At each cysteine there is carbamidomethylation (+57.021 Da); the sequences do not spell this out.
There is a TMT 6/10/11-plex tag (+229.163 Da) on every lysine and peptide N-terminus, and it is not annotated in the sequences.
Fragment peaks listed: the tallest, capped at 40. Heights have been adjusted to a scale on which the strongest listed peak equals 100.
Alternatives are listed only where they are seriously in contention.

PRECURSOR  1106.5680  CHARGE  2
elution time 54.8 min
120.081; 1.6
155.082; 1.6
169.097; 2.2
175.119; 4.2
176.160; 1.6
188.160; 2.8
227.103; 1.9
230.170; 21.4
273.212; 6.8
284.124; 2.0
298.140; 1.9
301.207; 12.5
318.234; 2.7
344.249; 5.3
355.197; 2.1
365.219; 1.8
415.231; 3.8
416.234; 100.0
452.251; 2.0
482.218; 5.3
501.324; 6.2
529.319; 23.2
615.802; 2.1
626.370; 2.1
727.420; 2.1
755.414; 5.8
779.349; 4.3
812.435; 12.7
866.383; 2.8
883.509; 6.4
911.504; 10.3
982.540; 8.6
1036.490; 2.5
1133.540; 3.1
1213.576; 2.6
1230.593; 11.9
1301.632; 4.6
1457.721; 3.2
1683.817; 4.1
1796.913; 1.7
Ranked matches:
* ADLPEGVAPPGLSPAEFCR (firm)
Mass error: +0.8 ppm; Share of listed intensity explained: 95%; Cleavages seen: 14 of 18; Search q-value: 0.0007; Order not fixed by the main ion series: G11-L12, P14-E16, F17-C18
Labelled peaks: 120.081: imm. F | 155.082: int. PG | 169.097: int. AP | 175.119: y1 | 227.103: int. PE | 230.170: tag ion | 273.212: a1 | 284.124: int. PEG | 298.140: int. PAE | 301.207: b1 | 355.197: int. PGLS | 365.219: int. VAPP | 416.234: b2 | 452.251: int. PPGLS | 482.218: y3 | 501.324: a3 | 529.319: b3 | 615.802: y11 2+ | 626.370: b4 | 727.420: a5 | 755.414: b5 | 779.349: y6 | 812.435: b6 | 866.383: y7 | 883.509: a7 | 911.504: b7 | 982.540: b8 | 1036.490: y9 | 1133.540: y10 | 1213.576: y11-NH3 | 1230.593: y11 | 1301.632: y12 | 1457.721: y14 | 1683.817: y16 | 1796.913: y17

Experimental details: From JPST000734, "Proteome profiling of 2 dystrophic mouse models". The biological source of the sample is Mus musculus. Recorded for this sample: strain: C57BL/6 background; material: tibialis anterior muscle; health: mixed: healthy and Duchenne muscular dystrophy models; time: 16 weeks of age; multiplexed genotypes: wild type, mdx, mdx52 (3 mice each); fraction: IEF fraction 21. Proteins were subjected to digestion with trypsin. Fragmentation: HCD; instrument: Q Exactive.